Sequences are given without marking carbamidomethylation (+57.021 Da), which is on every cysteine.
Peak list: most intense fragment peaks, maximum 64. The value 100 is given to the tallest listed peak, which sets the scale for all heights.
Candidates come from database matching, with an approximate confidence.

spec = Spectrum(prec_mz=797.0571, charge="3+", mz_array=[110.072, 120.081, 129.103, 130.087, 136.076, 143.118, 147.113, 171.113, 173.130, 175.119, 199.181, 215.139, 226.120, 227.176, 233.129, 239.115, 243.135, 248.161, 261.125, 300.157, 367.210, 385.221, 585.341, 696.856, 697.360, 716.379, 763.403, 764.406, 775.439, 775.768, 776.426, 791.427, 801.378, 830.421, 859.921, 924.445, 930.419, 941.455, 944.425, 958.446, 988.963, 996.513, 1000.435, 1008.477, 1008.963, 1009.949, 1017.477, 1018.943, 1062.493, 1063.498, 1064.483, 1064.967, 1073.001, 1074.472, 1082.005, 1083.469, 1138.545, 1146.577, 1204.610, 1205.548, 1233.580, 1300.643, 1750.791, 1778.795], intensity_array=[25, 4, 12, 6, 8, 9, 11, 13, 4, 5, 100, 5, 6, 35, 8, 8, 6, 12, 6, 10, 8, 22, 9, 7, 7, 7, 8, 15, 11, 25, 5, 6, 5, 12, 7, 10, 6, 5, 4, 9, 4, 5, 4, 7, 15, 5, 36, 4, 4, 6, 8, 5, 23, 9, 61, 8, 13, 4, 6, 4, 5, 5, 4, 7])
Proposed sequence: LLEGEESRLESGMQNMSIHTK [very strong, 99%]
Modified residues: none
Elemental formula: C98H165N29O36S2
Theoretical neutral mass: 2388.1413 Da
Mass error: +3.4 ppm
Intensity explained: 66%
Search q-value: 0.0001
From protein: Keratin, type II cytoskeletal 8 (KRT8, P05787)
Organism: Homo sapiens
Neutral mass: 2388.149 Da
Order not fixed by the main ion series: S7-E10, S11-G12, M13-Q14, S17-I18
Peak labels:
110.072: H immonium
129.103: y1-H2O
130.087: y1-NH3
147.113: y1
199.181: a2
215.139: LE-CO internal
227.176: b2
239.115: HT internal
243.135: LE internal
248.161: y2
300.157: LEG internal
367.210: y3-H2O
385.221: y3
585.341: y5
716.379: y6
830.421: y7
859.921: y15²⁺
924.445: y16²⁺
941.455: y8-NH3
988.963: y17²⁺
1008.477: y18-H2O²⁺
1008.963: y18-NH3²⁺
1017.477: y18²⁺
1062.493: b19-H2O²⁺
1073.001: y19-H2O²⁺
1082.005: y19²⁺
1138.545: y20²⁺
1233.580: y11
1300.643: b12

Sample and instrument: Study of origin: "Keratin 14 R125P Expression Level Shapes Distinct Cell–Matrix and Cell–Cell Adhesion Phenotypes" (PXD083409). Origin (species): Homo sapiens. Recorded for this sample: material: integrin adhesion complexes from keratinocytes; time: 72 h culture; extract: DTBP-crosslinked integrin adhesion complex isolation, in-gel trypsin digestion. Enzyme used for proteolysis: trypsin. Analysis was carried out on Q Exactive HF.